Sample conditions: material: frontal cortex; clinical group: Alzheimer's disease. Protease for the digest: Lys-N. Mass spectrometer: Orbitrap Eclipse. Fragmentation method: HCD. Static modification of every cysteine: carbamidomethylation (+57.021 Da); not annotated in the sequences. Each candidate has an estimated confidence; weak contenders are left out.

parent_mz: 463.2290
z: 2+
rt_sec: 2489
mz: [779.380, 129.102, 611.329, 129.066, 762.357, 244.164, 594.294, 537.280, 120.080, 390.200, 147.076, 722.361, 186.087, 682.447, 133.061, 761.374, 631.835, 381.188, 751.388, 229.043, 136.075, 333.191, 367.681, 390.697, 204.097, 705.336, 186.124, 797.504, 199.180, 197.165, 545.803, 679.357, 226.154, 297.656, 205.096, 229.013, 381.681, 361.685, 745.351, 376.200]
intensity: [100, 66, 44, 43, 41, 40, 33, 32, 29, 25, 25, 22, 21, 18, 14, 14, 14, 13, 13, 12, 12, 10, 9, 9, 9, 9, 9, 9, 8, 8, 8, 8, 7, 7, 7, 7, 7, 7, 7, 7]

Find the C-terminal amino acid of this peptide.
It is glycine (G).

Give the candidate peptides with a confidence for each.
KGFGFGQGAG - 99%

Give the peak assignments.
y2 = 147.076; y3 = 204.097; b2 = 186.124; b3 = 333.191; b5 = 537.280; b6 = 594.294; b6++ = 297.656; b7 = 722.361; b7++ = 361.685; b8 = 779.380; b8++ = 390.200; y2-H2O = 129.066; y3-H2O = 186.087; b7-NH3 = 705.336; b8-H2O = 761.374; b8-NH3 = 762.357; b8-H2O++ = 381.188; b8-NH3++ = 381.681; a8 = 751.388; internal GF = 205.096; immonium F = 120.080